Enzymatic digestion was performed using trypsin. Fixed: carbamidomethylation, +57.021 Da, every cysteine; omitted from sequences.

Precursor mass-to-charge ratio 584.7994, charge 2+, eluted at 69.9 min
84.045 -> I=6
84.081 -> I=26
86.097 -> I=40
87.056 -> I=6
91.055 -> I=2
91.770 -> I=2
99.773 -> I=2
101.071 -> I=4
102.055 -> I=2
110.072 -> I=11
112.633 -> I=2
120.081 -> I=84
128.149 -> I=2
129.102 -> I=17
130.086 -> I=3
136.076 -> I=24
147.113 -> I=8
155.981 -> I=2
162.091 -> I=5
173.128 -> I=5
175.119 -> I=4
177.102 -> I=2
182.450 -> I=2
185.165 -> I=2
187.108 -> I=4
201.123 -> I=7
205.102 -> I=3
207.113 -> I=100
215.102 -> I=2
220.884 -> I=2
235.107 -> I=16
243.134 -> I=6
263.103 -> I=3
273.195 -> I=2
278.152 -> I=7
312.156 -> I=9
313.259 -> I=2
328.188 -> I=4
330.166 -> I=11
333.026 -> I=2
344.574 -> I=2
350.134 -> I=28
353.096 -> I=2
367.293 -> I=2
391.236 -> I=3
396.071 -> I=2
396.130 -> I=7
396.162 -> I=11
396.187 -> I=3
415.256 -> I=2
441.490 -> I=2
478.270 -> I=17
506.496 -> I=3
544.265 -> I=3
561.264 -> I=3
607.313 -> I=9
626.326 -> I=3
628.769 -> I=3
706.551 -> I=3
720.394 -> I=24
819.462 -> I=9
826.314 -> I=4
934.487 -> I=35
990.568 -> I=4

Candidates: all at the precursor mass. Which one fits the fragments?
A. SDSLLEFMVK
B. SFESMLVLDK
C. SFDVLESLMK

Choose C, SFDVLESLMK. Totals of matched b and y ions: 1 for A, 3 for B and 10 for C.

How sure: firm
Peaks accounted for: 84.045 (Imm-E-18); 84.081 (Imm-K-17); 86.097 (Imm-L/I); 102.055 (Imm-E); 120.081 (Imm-F); 129.102 (y1-18); 130.086 (y1-17); 147.113 (y1); 173.128 (SL-28 internal); 187.108 (DV-28 internal); 201.123 (SL internal); 207.113 (a2); 215.102 (DV internal); 235.107 (b2); 243.134 (LE internal); 263.103 (FD internal); 278.152 (y2); 312.156 (LES-18 internal); 328.188 (DVL internal); 330.166 (LES internal); 350.134 (b3); 391.236 (y3); 478.270 (y4); 607.313 (y5); 720.394 (y6); 819.462 (y7); 934.487 (y8)